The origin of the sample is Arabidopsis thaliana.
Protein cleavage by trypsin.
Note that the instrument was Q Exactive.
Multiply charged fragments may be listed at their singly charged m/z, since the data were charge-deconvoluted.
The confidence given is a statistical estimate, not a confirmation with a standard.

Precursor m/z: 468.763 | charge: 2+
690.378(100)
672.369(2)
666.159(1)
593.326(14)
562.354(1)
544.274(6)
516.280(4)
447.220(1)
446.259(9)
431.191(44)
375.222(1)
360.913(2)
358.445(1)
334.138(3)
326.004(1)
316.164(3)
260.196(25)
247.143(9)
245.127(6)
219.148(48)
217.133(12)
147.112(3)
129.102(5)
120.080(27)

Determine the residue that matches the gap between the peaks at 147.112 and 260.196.
Taking the difference yields 113.084, in agreement with leucine or isoleucine (L/I), residue mass 113.084.

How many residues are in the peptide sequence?
It contains 8 residues.

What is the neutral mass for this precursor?
935.511 Da; that is (m/z − 1.00728) times 2.

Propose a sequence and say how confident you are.
FVPFADLK
Reliability: very strong

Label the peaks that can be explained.
120.080  imm. F
129.102  y1-H2O
147.112  y1
217.133  internal PF-CO
219.148  a2
245.127  internal PF
247.143  b2
260.196  y2
316.164  internal PFA
334.138  internal FAD
375.222  y3
431.191  internal PFAD
446.259  y4
447.220  internal FADL
544.274  internal PFADL
593.326  y5
672.369  y6-H2O
690.378  y6

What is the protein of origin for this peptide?
MATH domain-containing protein (AXX17_At3g30800, A0A178VE46), residues 334 to 341; it is shared, with other genes numbering 7.